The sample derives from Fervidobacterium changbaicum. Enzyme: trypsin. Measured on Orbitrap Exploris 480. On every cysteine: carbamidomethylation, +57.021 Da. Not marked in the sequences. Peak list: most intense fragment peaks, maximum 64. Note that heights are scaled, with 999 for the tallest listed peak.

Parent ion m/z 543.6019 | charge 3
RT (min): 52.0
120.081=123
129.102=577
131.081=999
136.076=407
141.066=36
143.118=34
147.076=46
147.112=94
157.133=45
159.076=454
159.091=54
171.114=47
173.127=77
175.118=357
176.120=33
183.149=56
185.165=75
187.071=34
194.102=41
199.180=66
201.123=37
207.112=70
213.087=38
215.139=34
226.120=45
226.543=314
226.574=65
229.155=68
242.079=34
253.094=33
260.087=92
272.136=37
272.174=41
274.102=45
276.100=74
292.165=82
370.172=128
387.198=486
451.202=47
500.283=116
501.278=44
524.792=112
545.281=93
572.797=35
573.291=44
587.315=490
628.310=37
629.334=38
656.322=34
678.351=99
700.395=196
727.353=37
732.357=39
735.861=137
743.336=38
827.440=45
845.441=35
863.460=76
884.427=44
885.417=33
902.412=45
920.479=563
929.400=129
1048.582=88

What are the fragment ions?
131.081 → a2
136.076 → Y immonium
141.066 → b2-H2O
159.076 → b2
173.127 → IS-CO internal
175.118 → y1
176.120 → y1 13C
187.071 → AD internal
194.102 → y3^2
201.123 → IS internal
213.087 → PD internal
242.079 → DGS-H2O internal
260.087 → DGS internal
272.136 → y2-H2O
274.102 → b3
292.165 → YK internal
370.172 → y3-NH3
387.198 → y3
500.283 → y4
524.792 → y9^2
587.315 → y5
678.351 → y12^2
700.395 → y6
727.353 → y13-NH3^2
735.861 → y13^2
845.441 → y7-H2O
863.460 → y7
920.479 → y8
929.400 → b9
1048.582 → y9

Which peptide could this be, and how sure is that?
SADGSYKGYISLPDR
Chance of being right: 0.99

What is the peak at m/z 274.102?
The identity of the m/z 274.102 peak is b3: the first 3 residues (SAD), charge 1+.